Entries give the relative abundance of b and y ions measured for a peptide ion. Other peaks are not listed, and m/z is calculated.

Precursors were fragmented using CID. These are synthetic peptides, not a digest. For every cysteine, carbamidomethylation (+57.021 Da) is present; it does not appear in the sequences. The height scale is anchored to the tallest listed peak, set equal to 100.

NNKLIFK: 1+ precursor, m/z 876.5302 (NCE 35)
294.181 3 y2
357.188 12 b3
407.265 8 y3
470.272 56 b4
520.349 27 y4
583.356 100 b5
648.444 15 y5
730.425 63 b6
762.487 6 y6

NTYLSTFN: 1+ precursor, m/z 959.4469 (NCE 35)
280.129 2 y2
379.161 10 b3
468.209 25 y4
492.245 25 b4
579.277 12 b5
581.293 27 y5
680.325 25 b6
744.356 37 y6
827.393 100 b7
845.404 13 y7

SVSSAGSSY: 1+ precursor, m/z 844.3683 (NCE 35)
269.113 5 y2
356.145 3 y3
361.172 3 b4
413.167 15 y4
432.209 26 b5
484.204 42 y5
489.230 23 b6
571.236 56 y6
576.262 52 b7
658.268 90 y7
663.294 100 b8

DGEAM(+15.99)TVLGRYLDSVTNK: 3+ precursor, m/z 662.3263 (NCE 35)
261.156 2 y2
302.098 6 b3
362.203 3 y3
373.135 4 b4
461.272 2 y4
470.243 2 y8++
520.171 6 b5
523.750 11 b10++
548.304 19 y5
576.804 35 y10++
605.282 22 b11++
621.218 5 b6
633.346 30 y11++
682.880 11 y12++
719.338 5 b13++
720.287 11 b7
733.404 44 y13++
762.854 5 b14++
776.415 13 y7
806.922 32 y14++
812.388 5 b15++
833.371 16 b8
842.440 100 y15++
862.912 10 b16++
890.392 3 b9
906.962 13 y16++
919.933 11 b17++
935.472 4 y17++
939.478 6 y8
1046.494 4 b10

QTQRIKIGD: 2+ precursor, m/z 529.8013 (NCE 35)
230.114 2 b2
304.150 28 y3
314.182 2 b5++
351.219 5 y6++
358.172 2 b3
378.230 14 b6++
415.248 14 y7++
432.245 26 y4
434.772 88 b7++
463.283 100 b8++
465.772 16 y8++
514.273 28 b4
545.329 14 y5
627.357 30 b5
701.430 12 y6
755.452 77 b6
829.489 14 y7
868.536 2 b7

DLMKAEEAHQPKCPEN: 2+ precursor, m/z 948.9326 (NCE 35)
359.156 14 y3
360.159 3 b3
488.254 3 b4
519.187 8 y4
540.748 3 y9++
559.291 5 b5
577.269 2 b10++
647.282 3 y5
688.333 9 b6
689.843 3 b12++
705.309 3 y12++
744.334 71 y6
769.858 9 b13++
817.376 18 b7
818.385 14 b14++
834.877 21 y14++
872.393 8 y7
882.906 92 b15++
888.413 10 b8
891.419 68 y15++
1009.452 15 y8
1025.472 38 b9
1080.489 10 y9
1153.531 100 b10
1209.532 7 y10
1250.583 3 b11
1338.574 8 y11
1378.678 15 b12
1409.611 11 y12
1538.709 10 b13

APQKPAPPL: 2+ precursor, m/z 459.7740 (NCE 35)
169.097 7 b2
229.155 35 y2
297.156 3 b3
326.207 66 y3
345.700 12 b7++
375.729 9 y7++
394.227 44 b8++
397.245 2 y4
424.255 100 y8++
425.251 49 b4
494.297 9 y5
522.303 4 b5
593.341 51 b6
622.392 25 y6
690.393 34 b7
750.451 24 y7
787.446 2 b8
847.504 1 y8

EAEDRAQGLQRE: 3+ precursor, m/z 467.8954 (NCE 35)
201.087 2 b2
216.614 3 y3++
273.156 12 y4++
301.132 3 b5++
301.666 26 y5++
304.162 9 y2
336.651 13 b6++
365.696 18 y6++
400.680 2 b7++
401.214 56 y7++
429.191 7 b8++
432.220 74 y3
445.157 3 b4
479.265 20 y8++
485.733 3 b9++
536.778 35 y9++
545.304 12 y4
601.258 12 b5
602.326 100 y5
627.813 2 b11++
636.818 2 y11++
672.295 7 b6
730.384 9 y6
800.353 1 b7
801.421 3 y7